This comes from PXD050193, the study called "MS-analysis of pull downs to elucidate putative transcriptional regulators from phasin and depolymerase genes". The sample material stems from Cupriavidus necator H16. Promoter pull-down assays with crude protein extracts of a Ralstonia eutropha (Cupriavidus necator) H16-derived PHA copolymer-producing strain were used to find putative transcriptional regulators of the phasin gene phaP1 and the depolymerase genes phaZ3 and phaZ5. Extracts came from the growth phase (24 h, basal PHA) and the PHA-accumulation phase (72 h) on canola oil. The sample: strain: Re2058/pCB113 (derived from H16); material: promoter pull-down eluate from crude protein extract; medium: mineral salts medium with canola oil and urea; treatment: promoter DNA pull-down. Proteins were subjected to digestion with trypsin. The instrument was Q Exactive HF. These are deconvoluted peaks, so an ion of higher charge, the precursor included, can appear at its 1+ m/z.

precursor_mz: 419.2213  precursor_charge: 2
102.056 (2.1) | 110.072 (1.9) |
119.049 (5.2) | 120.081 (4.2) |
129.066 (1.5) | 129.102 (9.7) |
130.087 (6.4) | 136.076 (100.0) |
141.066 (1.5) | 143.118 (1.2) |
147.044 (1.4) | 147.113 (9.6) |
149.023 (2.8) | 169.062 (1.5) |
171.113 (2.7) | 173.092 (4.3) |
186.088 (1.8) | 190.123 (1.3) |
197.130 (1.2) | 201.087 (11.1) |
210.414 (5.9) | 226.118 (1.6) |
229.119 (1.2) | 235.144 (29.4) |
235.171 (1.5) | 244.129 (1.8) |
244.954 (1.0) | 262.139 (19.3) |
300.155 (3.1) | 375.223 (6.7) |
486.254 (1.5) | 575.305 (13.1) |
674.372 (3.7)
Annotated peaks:
y1+	147.113
y2+	262.139
y3+	375.223
y5+	575.305
y6+	674.372
y1-H2O+	129.102
y1-NH3+	130.087
y2-H2O+	244.129
y4-H2O+	486.254
a2+	235.144
int. VA-CO	143.118
int. VA	171.113
int. AE-CO	173.092
int. AE	201.087
int. ID	229.119
int. VAE	300.155
imm E	102.056
imm Y	136.076
Top hit: YVAEIDK
Match probability: 99%
Not ruled out: n/a
Mods: none
Error: +0.1 ppm
Intensity explained: 87%
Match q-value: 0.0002
From protein: Ribosome-recycling factor (frr, Q0KA19)
Position in protein: 168-174
Protein's organism: Cupriavidus necator
Precursor neutral mass: 836.428 Da
Residues the ladder does not order: A3-E4